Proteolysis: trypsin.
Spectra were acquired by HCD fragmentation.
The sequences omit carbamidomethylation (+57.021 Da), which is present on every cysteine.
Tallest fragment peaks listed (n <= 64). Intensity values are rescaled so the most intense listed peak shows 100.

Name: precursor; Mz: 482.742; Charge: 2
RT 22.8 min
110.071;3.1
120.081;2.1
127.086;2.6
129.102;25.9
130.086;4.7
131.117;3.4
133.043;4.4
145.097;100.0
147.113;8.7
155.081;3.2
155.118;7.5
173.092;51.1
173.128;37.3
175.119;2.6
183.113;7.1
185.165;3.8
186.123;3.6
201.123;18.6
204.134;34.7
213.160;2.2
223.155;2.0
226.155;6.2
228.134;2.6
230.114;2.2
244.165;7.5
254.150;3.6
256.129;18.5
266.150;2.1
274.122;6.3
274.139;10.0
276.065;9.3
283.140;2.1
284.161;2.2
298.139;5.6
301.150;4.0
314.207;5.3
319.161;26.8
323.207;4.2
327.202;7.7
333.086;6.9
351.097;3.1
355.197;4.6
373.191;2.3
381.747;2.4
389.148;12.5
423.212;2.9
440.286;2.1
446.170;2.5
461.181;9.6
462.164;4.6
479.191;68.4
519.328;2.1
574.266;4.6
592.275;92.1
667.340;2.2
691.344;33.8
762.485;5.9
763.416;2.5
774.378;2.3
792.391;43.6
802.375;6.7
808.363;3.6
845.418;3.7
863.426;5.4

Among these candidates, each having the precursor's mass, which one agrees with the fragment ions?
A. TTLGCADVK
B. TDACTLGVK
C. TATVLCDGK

Result: C, TATVLCDGK.

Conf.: 0.99
Annotation: 129.102 = y1-18, 130.086 = y1-17, 133.043 = C(cam) immonium, 145.097 = a2, 147.113 = y1, 155.081 = b2-18, 173.092 = b2, 173.128 = internal-TV-28, 183.113 = internal-TV-18, 185.165 = internal-VL-28, 186.123 = y2-18, 201.123 = internal-TV, 204.134 = y2, 213.160 = internal-VL, 256.129 = b3-18, 274.122 = internal-LC, 274.139 = b3, 276.065 = internal-CD, 301.150 = y3-18, 314.207 = internal-TVL, 319.161 = y3, 333.086 = internal-CDG, 355.197 = b4-18, 373.191 = internal-VLC, 389.148 = internal-LCD, 423.212 = y8-18(2+), 446.170 = internal-LCDG, 461.181 = y4-18, 462.164 = y4-17, 479.191 = y4, 574.266 = y5-18, 592.275 = y5, 691.344 = y6, 774.378 = y7-18, 792.391 = y7, 845.418 = y8-18, 863.426 = y8